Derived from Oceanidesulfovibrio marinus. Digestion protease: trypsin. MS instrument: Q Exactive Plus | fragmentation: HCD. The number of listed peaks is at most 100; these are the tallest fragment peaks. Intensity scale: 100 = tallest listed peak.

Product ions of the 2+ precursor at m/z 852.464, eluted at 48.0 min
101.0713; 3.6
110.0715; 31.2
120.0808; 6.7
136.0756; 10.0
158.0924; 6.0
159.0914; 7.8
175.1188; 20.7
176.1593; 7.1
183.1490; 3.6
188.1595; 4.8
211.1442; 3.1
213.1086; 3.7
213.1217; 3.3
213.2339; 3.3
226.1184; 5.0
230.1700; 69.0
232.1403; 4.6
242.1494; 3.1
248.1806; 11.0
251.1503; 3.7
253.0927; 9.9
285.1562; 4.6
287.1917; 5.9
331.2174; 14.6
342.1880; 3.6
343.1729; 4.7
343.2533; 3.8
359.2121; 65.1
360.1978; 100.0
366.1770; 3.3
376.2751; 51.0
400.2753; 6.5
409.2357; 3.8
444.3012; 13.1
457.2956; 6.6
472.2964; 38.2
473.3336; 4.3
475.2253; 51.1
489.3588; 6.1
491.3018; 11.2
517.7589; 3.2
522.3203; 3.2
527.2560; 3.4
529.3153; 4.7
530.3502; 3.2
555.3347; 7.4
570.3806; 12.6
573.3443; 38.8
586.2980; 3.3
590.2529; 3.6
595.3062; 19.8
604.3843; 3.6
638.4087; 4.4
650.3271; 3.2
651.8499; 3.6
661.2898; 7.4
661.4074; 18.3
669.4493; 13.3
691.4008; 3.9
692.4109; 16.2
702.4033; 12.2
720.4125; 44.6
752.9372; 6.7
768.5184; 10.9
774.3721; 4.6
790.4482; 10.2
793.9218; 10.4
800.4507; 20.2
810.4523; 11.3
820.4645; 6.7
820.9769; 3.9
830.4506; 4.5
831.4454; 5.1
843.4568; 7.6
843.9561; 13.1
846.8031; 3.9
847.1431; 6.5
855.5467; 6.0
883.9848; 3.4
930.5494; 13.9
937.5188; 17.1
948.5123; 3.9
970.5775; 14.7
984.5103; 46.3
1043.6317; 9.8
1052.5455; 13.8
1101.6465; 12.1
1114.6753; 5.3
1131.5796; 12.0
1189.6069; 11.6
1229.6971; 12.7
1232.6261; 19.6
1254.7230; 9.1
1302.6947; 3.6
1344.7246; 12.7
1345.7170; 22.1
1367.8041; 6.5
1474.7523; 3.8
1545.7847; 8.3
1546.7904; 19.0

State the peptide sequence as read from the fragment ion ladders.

With a charge of 2+, the precursor at m/z 852.464 amounts to 1702.913 Da as a neutral molecule.

y ladder from the C-terminus, baseline water + proton = 19.018:
y1 175.1188: +156.1010 = R
y2 232.1403: +57.0215 = G
y3 360.1978: +128.0575 = Q
y4 475.2253: +115.0275 = D
y5 590.2529: +115.0276 = D
y6 661.2898: +71.0369 = A
y7 774.3721: +113.0823 = L/I
y9 984.5103: +210.1382 = tentatively L/I + P, order unknown
y10 1131.5796: +147.0693 = F
y11 1232.6261: +101.0465 = T
y12 1345.7170: +113.0909 = L/I
What is left from the last y ion to MH+: 358.20 = E with the terminal +229.16

b ladder as read from the N-terminus, with a proton (1.007) as the base:
b1 359.2121: +358.2048 = E with the terminal +229.16
b2 472.2964: +113.0843 = L/I
b3 573.3443: +101.0479 = T
b4 720.4125: +147.0682 = F
b6 930.5494: +210.1369 = tentatively L/I + P, order unknown
b7 1043.6317: +113.0823 = L/I
b8 1114.6753: +71.0436 = A
b9 1229.6971: +115.0218 = D
b10 1344.7246: +115.0275 = D
What is left from the last b ion to MH+ less water: 341.19 = a gap (residues unknown)

From these steps alone: [TMT6plex]-ELTF(210.1369 Da)LADDQGR. Any L could be I.

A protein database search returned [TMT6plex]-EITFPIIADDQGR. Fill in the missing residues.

PI accounts for the 210.1369 gap (calc. 210.137).
The peptide's calculated mass is 1702.909 Da.

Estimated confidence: 99%
Explained peaks: y1 175.1188 | y2 232.1403 | y3 360.1978 | y4 475.2253 | y5 590.2529 | y6 661.2898 | y7 774.3721 | y9 984.5103 | y10 1131.5796 | y11 1232.6261 | y12 1345.7170 | b1 359.2121 | b2 472.2964 | b3 573.3443 | b4 720.4125 | b6 930.5494 | b7 1043.6317 | b8 1114.6753 | b9 1229.6971 | b10 1344.7246 | y1-NH3 158.0924 | y3-H2O 342.1880 | y3-NH3 343.1729 | b3-H2O 555.3347 | b4-H2O 702.4033 | a1 331.2174 | a2 444.3012 | precursor-H2O²⁺ 843.4568 | precursor-NH3²⁺ 843.9561 | int(PI-CO) 183.1490 | int(PI) 211.1442 | imm Q 101.0713 | imm F 120.0808 | tag ion 230.1700